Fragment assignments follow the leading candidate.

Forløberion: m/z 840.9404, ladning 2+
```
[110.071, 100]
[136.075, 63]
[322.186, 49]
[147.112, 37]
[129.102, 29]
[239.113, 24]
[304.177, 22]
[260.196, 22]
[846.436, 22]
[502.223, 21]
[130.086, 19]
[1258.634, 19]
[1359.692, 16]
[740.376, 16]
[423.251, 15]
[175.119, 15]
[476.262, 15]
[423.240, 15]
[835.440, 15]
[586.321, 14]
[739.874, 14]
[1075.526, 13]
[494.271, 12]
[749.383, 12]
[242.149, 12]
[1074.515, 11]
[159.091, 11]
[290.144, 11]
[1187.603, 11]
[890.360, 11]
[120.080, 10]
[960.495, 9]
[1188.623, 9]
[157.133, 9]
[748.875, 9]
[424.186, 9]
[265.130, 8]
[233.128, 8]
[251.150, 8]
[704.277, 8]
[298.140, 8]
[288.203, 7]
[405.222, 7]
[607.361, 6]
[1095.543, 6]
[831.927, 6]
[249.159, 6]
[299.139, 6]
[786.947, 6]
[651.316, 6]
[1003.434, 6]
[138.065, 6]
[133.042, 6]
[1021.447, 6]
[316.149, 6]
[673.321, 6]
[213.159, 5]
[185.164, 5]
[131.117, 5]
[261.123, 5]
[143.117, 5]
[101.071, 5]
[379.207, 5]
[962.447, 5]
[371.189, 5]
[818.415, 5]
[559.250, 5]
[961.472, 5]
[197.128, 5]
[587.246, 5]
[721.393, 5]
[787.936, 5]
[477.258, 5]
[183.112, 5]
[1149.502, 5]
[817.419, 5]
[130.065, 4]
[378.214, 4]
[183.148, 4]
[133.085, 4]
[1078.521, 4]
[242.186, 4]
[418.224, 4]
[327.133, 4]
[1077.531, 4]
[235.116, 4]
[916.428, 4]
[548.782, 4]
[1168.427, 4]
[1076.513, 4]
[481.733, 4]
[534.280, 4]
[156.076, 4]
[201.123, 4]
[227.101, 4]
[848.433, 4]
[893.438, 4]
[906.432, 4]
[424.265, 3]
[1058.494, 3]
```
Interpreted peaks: 147.11 -> y1+, 260.20 -> y2+, 586.32 -> y4+, 749.38 -> y5+, 846.44 -> y6+, 1074.52 -> y8+, 1187.60 -> y9+, 1359.69 -> y11+, 748.88 -> y12++, 322.19 -> b3+, 494.27 -> b5+, 607.36 -> b6+, 721.39 -> b7+, 835.44 -> b8+, 418.22 -> b8++, 129.10 -> y1-H2O+, 130.09 -> y1-NH3+, 242.19 -> y2-H2O+, 739.87 -> y12-H2O++, 304.18 -> b3-H2O+, 405.22 -> b4-H2O+, 476.26 -> b5-H2O+, 818.42 -> b8-NH3+, 1078.52 -> b10-NH3+, 157.13 -> a2+, 831.93 -> precursor-H2O++, 233.13 -> int(PY-CO), 239.11 -> int(HT), 251.15 -> int(LH), 261.12 -> int(PY), 299.14 -> int(YY-CO), 327.13 -> int(YY), 424.19 -> int(PYY), 587.25 -> int(PYYY), 110.07 -> imm(H), 136.08 -> imm(Y), 740.38 -> y12-H2O++ isotope, 1075.53 -> y8+ isotope
Proposed peptides:
1. ALHTALNNPYYYLK - 0.99
Formula: C80H117N19O21
Calculated mass: 1679.8671 Da
Precursor mass error: -0.5 ppm
Backbone bonds with an ion: 10 of 13
Taxon: Homo sapiens

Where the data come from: The sample originates from Homo sapiens. Sample details: run type: fraction series; strain: MHCC97H; material: cells; health: hepatocellular carcinoma; method: Q Exactive, data-dependent LC-MS/MS. The fragmentation method was HCD.